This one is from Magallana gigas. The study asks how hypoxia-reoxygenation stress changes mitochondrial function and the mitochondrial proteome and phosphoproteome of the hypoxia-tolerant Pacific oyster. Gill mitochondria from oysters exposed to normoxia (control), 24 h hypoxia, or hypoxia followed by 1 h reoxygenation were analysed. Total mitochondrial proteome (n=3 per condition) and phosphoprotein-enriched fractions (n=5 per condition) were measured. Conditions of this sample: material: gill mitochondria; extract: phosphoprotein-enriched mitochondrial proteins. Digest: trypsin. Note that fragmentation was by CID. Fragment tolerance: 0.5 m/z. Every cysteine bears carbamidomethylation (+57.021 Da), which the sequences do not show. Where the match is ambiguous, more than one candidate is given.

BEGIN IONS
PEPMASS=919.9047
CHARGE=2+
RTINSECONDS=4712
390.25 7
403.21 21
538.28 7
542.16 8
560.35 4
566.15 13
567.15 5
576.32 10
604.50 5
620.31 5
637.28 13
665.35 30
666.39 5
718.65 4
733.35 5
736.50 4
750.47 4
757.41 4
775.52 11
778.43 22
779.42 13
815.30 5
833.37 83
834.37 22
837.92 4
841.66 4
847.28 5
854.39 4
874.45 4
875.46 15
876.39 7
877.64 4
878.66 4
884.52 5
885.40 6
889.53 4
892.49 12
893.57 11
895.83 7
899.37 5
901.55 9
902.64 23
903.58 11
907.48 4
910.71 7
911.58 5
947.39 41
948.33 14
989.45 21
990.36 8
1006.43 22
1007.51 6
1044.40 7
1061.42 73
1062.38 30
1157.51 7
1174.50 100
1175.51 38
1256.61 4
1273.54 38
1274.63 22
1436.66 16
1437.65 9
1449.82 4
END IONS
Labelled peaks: -
Top candidate: no confident match
Observed mass: 1837.795 Da